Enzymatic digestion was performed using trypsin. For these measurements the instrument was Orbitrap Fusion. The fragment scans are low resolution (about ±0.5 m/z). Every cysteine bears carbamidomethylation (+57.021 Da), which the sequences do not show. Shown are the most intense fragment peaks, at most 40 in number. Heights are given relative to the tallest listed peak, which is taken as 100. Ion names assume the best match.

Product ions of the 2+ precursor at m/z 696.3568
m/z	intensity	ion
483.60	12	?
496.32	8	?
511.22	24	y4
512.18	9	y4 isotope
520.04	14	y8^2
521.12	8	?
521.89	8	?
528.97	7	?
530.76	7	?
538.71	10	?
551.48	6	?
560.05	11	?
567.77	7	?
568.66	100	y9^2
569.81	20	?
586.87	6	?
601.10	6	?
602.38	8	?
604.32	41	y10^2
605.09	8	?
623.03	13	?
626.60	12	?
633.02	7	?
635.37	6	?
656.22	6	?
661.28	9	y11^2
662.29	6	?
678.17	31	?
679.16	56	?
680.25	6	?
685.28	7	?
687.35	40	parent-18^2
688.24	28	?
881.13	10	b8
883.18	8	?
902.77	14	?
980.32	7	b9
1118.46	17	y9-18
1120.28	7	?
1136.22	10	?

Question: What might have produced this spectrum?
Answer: {"ALAPHFEDVHQK": "confident, 99%"}